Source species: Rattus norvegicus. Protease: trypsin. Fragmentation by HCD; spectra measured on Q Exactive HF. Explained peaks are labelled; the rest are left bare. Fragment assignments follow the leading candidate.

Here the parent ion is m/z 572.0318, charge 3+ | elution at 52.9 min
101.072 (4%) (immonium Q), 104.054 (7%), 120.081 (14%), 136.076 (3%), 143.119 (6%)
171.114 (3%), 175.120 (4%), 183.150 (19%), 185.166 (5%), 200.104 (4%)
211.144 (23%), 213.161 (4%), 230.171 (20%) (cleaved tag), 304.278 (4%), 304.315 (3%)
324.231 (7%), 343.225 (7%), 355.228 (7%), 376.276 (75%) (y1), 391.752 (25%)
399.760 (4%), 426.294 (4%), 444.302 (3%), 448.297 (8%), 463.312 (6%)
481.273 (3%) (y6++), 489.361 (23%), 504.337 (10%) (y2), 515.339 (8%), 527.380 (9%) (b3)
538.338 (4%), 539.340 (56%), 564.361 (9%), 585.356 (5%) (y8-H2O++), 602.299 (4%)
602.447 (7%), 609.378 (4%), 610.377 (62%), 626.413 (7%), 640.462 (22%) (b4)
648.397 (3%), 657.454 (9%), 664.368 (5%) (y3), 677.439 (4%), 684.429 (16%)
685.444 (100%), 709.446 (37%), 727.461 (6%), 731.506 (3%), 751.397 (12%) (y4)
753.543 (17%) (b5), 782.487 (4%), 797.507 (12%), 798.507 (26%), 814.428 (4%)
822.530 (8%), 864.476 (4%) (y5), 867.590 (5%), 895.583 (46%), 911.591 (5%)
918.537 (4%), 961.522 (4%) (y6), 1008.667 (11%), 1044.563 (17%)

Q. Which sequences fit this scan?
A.
1. [+229.1629]-LLALLPLSC[+57.0215]QK[+229.1629] (0.99)

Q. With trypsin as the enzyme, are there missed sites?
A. Missed cleavages: none.

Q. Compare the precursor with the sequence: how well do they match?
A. By calculation the m/z is 572.0282, which means an error of +6.3 ppm.

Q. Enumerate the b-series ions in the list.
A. b3, b4 and b5.

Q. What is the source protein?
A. Sodium-dependent multivitamin transporter (Slc5a6, O70247), residues 567 to 577.